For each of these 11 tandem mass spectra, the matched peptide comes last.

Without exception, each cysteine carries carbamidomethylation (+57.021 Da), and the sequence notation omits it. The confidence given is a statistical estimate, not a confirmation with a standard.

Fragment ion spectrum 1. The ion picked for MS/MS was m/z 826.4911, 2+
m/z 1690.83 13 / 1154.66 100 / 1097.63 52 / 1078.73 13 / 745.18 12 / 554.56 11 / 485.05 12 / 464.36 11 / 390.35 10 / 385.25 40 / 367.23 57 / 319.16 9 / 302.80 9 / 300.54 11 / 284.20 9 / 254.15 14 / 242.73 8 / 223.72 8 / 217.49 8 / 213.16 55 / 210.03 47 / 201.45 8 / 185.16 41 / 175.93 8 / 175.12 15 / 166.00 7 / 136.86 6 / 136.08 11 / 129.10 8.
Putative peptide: IVATIGPATSKPEVLR
Conf.: probable
Also possible: none close
Bonds covered: 6 of 15
Residues the ladder does not order: I1-V2, P7-L15
Assignments: y(11) 1154.66, b(4)-H2O 367.23, b(2) 213.16, y(10) 1097.63, a(2) 185.16, b(4) 385.25, y(1) 175.12, b(3) 284.20

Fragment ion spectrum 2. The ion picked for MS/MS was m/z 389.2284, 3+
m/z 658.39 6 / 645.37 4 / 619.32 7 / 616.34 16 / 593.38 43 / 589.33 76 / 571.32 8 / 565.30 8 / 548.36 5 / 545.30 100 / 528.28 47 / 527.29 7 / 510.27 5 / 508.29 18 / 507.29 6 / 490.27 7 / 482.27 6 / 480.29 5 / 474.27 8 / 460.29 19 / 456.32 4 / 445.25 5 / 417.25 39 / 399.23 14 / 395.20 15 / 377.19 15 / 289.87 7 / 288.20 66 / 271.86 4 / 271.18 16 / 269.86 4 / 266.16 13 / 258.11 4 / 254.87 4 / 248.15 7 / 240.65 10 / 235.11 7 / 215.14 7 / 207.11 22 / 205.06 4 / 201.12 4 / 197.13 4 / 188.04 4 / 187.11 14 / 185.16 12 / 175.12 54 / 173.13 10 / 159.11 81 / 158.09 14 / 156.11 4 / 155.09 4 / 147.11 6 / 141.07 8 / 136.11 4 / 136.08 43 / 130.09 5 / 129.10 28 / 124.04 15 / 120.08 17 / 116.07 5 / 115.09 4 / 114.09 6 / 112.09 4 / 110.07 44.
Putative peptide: HKELIQEIR
Conf.: confident
Also possible: none close
Bonds covered: 7 of 8
Residues the ladder does not order: H1-K2
Assignments: y(4) 545.30, y(2) 288.20, y(1) 175.12, y(4)-NH3 528.28, Imm-H 110.07, y(3) 417.25, b(4) 508.29, y(2)-NH3 271.18, b(3)-H2O 377.19, b(3) 395.20, y(1)-NH3 158.09, b(2) 266.16, b(4)-H2O 490.27, y(4)-H2O 527.29, b(2)-H2O 248.15, y(5) 658.39, a(4) 480.29, int(QE) 258.11, Imm-R-NH3 112.09

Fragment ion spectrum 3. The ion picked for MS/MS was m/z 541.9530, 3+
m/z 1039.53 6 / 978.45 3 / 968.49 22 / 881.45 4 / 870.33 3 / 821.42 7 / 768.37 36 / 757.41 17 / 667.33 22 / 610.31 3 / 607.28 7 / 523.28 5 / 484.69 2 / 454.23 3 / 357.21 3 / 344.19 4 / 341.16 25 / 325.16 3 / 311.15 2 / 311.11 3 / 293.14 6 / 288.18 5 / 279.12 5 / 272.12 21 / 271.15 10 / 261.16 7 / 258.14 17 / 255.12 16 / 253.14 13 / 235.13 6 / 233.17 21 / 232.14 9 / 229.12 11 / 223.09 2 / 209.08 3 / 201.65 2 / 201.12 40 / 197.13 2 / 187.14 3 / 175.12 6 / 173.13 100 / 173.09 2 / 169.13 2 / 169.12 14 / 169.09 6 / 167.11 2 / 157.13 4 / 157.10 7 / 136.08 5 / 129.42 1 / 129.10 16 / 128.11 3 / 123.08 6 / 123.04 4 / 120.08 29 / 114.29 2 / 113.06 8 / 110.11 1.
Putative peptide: SLGVDLASLTGSGPHGR
Conf.: confident
Also possible: none close
Bonds covered: 12 of 16
Residues the ladder does not order: S1-L2, D5-L6, G13-H15
Assignments: a(2) 173.13, b(2) 201.12, y(8) 768.37, y(7) 667.33, y(10) 968.49, int(GVD) 272.12, b(3) 258.14, int(GV-CO) 129.10, int(DL) 229.12, y(2) 232.14, int(GV) 157.10, y(1) 175.12, y(11) 1039.53, y(5) 523.28, y(9) 881.45, y(7)-H2O²⁺ 325.16, y(6) 610.31, b(5)-H2O 454.23, b(4) 357.21

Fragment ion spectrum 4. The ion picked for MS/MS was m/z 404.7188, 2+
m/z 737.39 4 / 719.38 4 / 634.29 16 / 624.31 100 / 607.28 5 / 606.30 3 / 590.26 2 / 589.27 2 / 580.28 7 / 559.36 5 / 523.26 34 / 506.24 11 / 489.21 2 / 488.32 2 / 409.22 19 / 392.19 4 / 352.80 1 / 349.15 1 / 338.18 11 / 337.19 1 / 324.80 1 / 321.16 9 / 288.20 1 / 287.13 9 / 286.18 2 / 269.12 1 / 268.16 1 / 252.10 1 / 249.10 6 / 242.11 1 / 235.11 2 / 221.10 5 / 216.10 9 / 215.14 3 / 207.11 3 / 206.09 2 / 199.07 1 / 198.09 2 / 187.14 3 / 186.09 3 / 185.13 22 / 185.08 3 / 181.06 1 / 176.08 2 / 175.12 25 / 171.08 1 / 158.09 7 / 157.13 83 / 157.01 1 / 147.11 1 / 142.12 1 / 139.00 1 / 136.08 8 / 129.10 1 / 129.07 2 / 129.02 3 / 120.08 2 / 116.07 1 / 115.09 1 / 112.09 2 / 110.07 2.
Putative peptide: ALTNAYR
Conf.: confident
Also possible: none close
Bonds covered: 6 of 6
Residues the ladder does not order: none
Assignments: y(5) 624.31, a(2) 157.13, y(4) 523.26, y(1) 175.12, b(2) 185.13, y(3) 409.22, y(4)-NH3 506.24, y(2) 338.18, y(2)-NH3 321.16, int(TN) 216.10, int(TNA) 287.13, Imm-Y 136.08, y(1)-NH3 158.09, y(5)-NH3 607.28, y(6) 737.39, y(3)-NH3 392.19, y(6)-H2O 719.38, y(5)-H2O 606.30, int(NA) 186.09, int(LT-CO) 187.14, int(AY-CO) 207.11, int(LT) 215.14, Imm-R-NH3 112.09, b(3) 286.18, int(TN-H2O) 198.09, int(AY) 235.11, int(NAY) 349.15, int(TNA-H2O) 269.12, b(3)-H2O 268.16

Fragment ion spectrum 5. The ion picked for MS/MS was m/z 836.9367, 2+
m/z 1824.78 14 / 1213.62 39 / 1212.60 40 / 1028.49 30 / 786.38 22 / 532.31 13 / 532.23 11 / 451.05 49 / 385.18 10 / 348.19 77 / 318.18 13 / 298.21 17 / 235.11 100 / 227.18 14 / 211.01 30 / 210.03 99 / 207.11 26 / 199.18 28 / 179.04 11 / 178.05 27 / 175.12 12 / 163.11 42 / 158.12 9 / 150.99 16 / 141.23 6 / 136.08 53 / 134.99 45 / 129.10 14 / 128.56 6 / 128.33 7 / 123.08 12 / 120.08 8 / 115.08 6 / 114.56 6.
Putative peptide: YALIALNQFSSFGNK
Conf.: confident
Also possible: none close
Bonds covered: 7 of 14
Residues the ladder does not order: Y1-A2, N7-Q8, F9-F12, G13-K15
Assignments: b(2) 235.11, b(3) 348.19, Imm-Y 136.08, y(11) 1212.60, y(9) 1028.49, int(LI-CO) 199.18, a(2) 207.11, y(7) 786.38, int(ALI) 298.21, y(1)-H2O 129.10, int(LI) 227.18, b(5) 532.31, y(3) 318.18, y(7)-NH3²⁺ 385.18, Imm-F 120.08

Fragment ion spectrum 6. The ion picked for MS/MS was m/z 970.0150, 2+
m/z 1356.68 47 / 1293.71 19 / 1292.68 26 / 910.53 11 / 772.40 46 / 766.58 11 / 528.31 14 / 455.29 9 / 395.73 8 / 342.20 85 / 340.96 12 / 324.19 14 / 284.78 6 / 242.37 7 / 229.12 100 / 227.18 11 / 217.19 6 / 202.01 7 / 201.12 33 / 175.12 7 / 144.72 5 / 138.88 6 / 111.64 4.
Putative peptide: EVILQPADSITPM(ox)PNVAK
Conf.: probable
Also possible: none close
Bonds covered: 5 of 17
Residues the ladder does not order: E1-V2, L4-Q5, P6-T11, P12-M13, P14-K18
Assignments: b(2) 229.12, b(3) 342.20, y(13) 1356.68, y(7) 772.40, a(2) 201.12, y(13)-CH4SO 1292.68, b(3)-H2O 324.19, y(5) 528.31, int(IL) 227.18

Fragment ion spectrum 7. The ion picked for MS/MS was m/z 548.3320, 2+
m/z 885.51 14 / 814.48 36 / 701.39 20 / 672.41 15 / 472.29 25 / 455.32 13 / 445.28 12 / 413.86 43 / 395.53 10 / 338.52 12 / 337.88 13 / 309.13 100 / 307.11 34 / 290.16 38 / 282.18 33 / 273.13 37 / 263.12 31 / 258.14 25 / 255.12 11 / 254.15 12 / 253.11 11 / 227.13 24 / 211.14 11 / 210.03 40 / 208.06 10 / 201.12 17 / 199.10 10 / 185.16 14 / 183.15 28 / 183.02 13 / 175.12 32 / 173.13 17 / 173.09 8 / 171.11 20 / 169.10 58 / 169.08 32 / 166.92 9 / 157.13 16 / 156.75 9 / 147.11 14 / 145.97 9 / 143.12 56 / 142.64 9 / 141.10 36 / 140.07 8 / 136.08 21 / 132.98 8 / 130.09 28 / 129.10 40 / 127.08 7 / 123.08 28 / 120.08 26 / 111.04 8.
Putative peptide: IPAIQQAVQK
Conf.: confident
Also possible: none close
Bonds covered: 5 of 9
Residues the ladder does not order: I1-P2, A7-Q9
Assignments: y(1)-H2O 129.10, y(7) 814.48, b(3) 282.18, y(1)-NH3 130.09, a(2) 183.15, y(2)-NH3 258.14, y(6) 701.39, y(1) 147.11, y(8) 885.51, y(4) 445.28, b(2) 211.14

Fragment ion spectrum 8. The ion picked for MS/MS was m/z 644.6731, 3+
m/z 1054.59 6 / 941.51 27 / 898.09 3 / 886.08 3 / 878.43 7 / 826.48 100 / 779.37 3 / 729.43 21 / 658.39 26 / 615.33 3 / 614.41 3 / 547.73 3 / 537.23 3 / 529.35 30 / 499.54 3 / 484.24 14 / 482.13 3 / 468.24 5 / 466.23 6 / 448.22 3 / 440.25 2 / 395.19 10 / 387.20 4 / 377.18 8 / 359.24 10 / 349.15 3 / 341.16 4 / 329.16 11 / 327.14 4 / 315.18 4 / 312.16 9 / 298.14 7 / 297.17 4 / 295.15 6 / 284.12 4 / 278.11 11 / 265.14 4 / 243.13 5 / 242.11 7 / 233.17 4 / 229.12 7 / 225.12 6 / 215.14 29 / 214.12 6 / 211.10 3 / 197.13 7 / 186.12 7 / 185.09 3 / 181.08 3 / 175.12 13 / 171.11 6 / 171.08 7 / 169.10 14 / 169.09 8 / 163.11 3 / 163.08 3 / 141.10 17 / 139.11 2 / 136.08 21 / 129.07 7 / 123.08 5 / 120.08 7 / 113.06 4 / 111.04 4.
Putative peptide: EISTAYNVLDPAEGIALR
Conf.: confident
Also possible: none close
Bonds covered: 9 of 17
Residues the ladder does not order: E1-I2, S3-V8, G14-I15, A16-L17
Assignments: y(8) 826.48, y(5) 529.35, a(2) 215.14, y(9) 941.51, y(6) 658.39, Imm-Y 136.08, y(7) 729.43, int(PA-CO) 141.10, int(PA) 169.10, b(5)-H2O 484.24, y(1) 175.12, int(YN) 278.11, y(3) 359.24, b(3)-H2O 312.16, int(YNV) 377.18, int(NV-CO) 186.12, b(8) 878.43, int(LD) 229.12, int(PAE) 298.14, b(2)-H2O 225.12, y(10) 1054.59, int(GI) 171.11, int(NV) 214.12, b(2) 243.13, int(PAEGI) 468.24, int(DPA) 284.12, int(AYN) 349.15, int(AYNV) 448.22

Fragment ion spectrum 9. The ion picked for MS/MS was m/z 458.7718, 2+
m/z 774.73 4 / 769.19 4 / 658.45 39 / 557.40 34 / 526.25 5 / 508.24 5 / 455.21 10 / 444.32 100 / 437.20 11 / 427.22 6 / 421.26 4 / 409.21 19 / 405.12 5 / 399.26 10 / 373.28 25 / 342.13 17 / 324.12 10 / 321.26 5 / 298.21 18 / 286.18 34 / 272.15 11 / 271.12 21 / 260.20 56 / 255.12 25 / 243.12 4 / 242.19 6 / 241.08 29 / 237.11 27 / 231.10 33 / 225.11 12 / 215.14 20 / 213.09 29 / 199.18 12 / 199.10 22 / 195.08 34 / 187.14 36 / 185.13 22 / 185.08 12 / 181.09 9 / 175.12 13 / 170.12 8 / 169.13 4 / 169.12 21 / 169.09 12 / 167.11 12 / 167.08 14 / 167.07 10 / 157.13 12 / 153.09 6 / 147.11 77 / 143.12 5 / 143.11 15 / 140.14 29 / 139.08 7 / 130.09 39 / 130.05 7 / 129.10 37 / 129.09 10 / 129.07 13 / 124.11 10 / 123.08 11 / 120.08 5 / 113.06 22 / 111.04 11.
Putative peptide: EETLALLK
Conf.: confident
Also possible: none close
Bonds covered: 6 of 7
Residues the ladder does not order: none
Assignments: y(4) 444.32, y(1) 147.11, y(2) 260.20, y(6) 658.45, y(1)-NH3 130.09, y(1)-H2O 129.10, y(5) 557.40, int(TLA) 286.18, a(2) 231.10, b(2)-H2O 241.08, y(3) 373.28, int(LAL) 298.21, b(3)-H2O 342.13, int(TLAL) 399.26, b(4)-H2O 455.21, y(2)-H2O 242.19, b(5)-H2O 526.25

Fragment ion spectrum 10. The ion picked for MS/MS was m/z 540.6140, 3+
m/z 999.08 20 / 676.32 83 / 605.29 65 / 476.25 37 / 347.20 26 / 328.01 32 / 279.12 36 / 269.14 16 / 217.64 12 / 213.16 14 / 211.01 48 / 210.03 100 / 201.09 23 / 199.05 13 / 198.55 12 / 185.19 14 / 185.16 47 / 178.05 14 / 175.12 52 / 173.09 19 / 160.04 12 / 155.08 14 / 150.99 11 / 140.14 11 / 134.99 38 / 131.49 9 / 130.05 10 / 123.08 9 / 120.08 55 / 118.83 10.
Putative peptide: VLFEIGGEVAEETAR
Conf.: probable
Also possible: none close
Bonds covered: 6 of 14
Residues the ladder does not order: V1-L2, F3-V9, T13-A14
Assignments: y(6) 676.32, y(5) 605.29, Imm-F 120.08, y(1) 175.12, a(2) 185.16, y(4) 476.25, y(3) 347.20, int(AE) 201.09, int(TA) 173.09, b(2) 213.16, int(TA-H2O) 155.08

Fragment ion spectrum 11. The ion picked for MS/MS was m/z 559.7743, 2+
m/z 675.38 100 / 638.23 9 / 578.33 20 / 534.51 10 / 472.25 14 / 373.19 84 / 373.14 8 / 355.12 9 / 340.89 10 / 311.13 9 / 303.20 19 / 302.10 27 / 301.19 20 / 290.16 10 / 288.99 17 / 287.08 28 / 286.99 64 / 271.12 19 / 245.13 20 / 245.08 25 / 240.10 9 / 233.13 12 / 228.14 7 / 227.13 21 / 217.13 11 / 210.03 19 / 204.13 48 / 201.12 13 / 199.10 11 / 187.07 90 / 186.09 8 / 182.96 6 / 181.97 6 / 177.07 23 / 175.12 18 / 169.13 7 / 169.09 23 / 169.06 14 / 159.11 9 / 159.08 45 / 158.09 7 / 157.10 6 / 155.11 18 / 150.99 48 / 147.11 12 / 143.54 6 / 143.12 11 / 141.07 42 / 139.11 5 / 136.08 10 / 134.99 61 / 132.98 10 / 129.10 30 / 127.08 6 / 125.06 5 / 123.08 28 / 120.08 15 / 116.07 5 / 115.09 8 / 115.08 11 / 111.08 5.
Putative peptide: ADEGAPFQVGK
Conf.: probable
Also possible: none close
Bonds covered: 7 of 10
Residues the ladder does not order: A1-D2, E3-G4, F7-Q8
Assignments: y(6) 675.38, b(2) 187.07, int(PFQ) 373.19, y(2) 204.13, a(2) 159.08, y(1)-H2O 129.10, int(DEG) 302.10, y(5) 578.33, y(3) 303.20, Imm-F 120.08, int(PFQV) 472.25, b(2)-H2O 169.06, y(1) 147.11, b(4)-H2O 355.12, b(4) 373.14

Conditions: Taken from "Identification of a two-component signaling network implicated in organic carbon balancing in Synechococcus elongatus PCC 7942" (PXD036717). Organism(s): Synechococcus elongatus PCC 7942 = FACHB-805. The study looks for two-component signaling proteins in Synechococcus elongatus PCC 7942 that may sense sugar or energy status, using a strain engineered to export sucrose (CscB-SPS). Proximity labeling with APEX2 fused to RpaA, CikB, ManS or NblS mapped the protein interactors of each factor against the parent strain without the fusion. The runs here are combined search outputs for each bait-versus-control comparison. Proteins were proteolysed with trypsin. The instrument in this experiment was Q Exactive. Note that fragments of known charge are reported as if singly charged.